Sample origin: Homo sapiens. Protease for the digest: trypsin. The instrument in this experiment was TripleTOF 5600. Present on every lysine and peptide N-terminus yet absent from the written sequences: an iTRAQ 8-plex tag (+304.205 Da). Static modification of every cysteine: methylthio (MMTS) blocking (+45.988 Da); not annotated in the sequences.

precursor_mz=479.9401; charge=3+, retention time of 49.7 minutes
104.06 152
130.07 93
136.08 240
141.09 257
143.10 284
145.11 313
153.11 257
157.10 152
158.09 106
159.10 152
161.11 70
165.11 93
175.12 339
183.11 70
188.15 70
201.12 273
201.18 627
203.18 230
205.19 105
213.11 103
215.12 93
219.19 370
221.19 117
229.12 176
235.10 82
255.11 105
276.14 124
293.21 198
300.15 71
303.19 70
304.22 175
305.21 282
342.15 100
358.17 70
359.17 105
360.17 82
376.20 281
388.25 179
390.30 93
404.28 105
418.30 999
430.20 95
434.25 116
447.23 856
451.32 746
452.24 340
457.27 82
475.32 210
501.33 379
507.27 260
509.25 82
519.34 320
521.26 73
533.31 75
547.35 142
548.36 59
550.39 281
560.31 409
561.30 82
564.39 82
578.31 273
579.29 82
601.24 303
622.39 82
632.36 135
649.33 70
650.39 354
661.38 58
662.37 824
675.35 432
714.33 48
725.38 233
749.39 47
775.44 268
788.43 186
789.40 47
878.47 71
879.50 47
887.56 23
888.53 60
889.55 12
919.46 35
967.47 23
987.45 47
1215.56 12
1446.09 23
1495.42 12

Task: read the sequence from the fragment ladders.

Given a precursor m/z of 479.9401 and a charge of 3+, the neutral mass equals 1436.798 Da.

Here is the y series, read from the C-terminus and starting from water plus a proton (19.018):
y1 175.12: +156.10 = R
y3 376.20: +201.08 = a gap that could be N + S
y4 447.23: +71.03 = A
y5 560.31: +113.08 = L/I
y6 675.35: +115.04 = D
y7 788.43: +113.08 = L/I
y8 919.46: +131.03 = M
How far from the last y ion to MH+? 518.35 = a gap that could be L/I + T, after taking off the terminal +304.21

We read the b series from the N-terminus, starting from a proton (1.007):
b1 418.30: +417.29 = L/I with the terminal +304.21
b2 519.34: +101.04 = T
b3 650.39: +131.05 = M

Putting the steps together: LTMLDLA<201.08>R. This is not a full sequence. Mass does not tell L from I, so L stands for either.

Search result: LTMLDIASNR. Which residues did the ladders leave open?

The gap of 201.08 is SN, calculated 201.075.
The whole peptide comes to 1436.796 Da, against 1436.798 measured.

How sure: almost certain, 99%
Peak identities: 418.30: b1; 447.23: y4; 675.35: y6; 560.31: y5; 501.33: b2-H2O; 650.39: b3; 175.12: y1; 519.34: b2; 305.21: intact tag; 376.20: y3; 788.43: y7; 104.06: immonium M; 158.09: y1-NH3; 359.17: y3-NH3; 430.20: y4-NH3; 390.30: a1; 622.39: a3; 919.46: y8